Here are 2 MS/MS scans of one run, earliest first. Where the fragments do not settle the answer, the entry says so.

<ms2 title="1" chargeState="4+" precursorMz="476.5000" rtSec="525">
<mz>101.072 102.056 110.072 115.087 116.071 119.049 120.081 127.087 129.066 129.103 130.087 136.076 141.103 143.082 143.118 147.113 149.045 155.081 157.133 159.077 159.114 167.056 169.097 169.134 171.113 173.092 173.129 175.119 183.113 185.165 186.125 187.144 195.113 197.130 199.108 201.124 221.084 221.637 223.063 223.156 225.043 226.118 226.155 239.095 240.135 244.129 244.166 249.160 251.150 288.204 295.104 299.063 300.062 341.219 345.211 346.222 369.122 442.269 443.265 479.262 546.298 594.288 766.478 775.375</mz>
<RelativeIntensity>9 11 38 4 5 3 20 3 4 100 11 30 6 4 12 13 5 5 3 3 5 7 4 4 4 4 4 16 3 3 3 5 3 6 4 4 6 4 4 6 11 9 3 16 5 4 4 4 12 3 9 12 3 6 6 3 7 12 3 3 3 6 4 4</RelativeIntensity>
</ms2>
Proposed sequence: HLLDDN[Deamidated]GQDKPVKPPTK, 70%; HLLDDNGQ[Deamidated]DKPVKPPTK, 10%; anything else, 20%
Fragment annotation under the best match: 101.072 -> imm(Q), 110.072 -> imm(H), 116.071 -> y2-NH3^2, 129.103 -> y1-H2O, 130.087 -> y1-NH3, 147.113 -> y1, 221.637 -> y4^2, 223.156 -> a2, 240.135 -> b4^2, 251.150 -> b2, 345.211 -> y3, 346.222 -> b3-H2O, 442.269 -> y4, 479.262 -> b4, 594.288 -> b5, 766.478 -> y7

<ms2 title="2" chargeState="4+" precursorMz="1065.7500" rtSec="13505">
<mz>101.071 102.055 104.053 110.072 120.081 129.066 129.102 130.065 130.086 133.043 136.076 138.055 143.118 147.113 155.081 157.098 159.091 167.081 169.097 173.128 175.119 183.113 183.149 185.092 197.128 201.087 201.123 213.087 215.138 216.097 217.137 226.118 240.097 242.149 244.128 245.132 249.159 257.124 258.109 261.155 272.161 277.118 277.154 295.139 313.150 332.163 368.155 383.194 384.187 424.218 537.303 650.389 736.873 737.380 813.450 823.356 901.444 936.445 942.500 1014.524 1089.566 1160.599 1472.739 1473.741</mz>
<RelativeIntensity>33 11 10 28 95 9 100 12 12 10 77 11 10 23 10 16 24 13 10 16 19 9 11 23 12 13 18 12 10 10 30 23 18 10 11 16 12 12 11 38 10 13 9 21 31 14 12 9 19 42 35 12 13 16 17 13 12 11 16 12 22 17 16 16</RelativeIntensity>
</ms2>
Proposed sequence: MLSLAEQQLVDC[Carbamidomethyl]AQDFNNHGC[Carbamidomethyl]QGGLPSQAFEYILYNK via the M+1 peak, 85%; anything else, 15%
Modified residues: carbamidomethylation on C12 and carbamidomethylation on C21 | Calculated mass: 4257.9558 Da
Fragment annotation: 101.071 -> imm(Q), 102.055 -> imm(E), 104.053 -> imm(M), 110.072 -> imm(H), 120.081 -> imm(F), 129.102 -> y1-H2O, 130.086 -> y1-NH3, 133.043 -> imm(C(cam)), 136.076 -> imm(Y), 147.113 -> y1, 157.098 -> int PS-CO, 167.081 -> int PS-H2O, 173.128 -> int LS-CO, 183.113 -> int LS-H2O, 185.092 -> int PS, 201.087 -> int AE, 201.123 -> int LS, 216.097 -> int SQ, 217.137 -> a2, 240.097 -> int EQ-H2O, 242.149 -> int QL, 244.128 -> y2-NH3, 245.132 -> b2, 249.159 -> int YI-CO, 257.124 -> int QQ, 258.109 -> int EQ, 261.155 -> y2, 272.161 -> int SLA, 277.118 -> int FE, 277.154 -> int YI, 295.139 -> int PSQ-H2O, 313.150 -> int PSQ, 332.163 -> b3, 384.187 -> int PSQA, 424.218 -> y3, 537.303 -> y4, 650.389 -> y5, 736.873 -> y12^2, 737.380 -> y12^2 isotope, 813.450 -> y6, 901.444 -> b8, 942.500 -> y7, 1014.524 -> b9, 1089.566 -> y8, 1160.599 -> y9, 1472.739 -> y12, 1473.741 -> y12 isotope

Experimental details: This sample is of Homo sapiens origin. Recorded for this sample: material: peripheral blood mononuclear cells; treatment: inflammatory stimulation plus dexamethasone; extract: cytoplasmic proteins. Digestion enzyme: trypsin. Fragmentation used: HCD.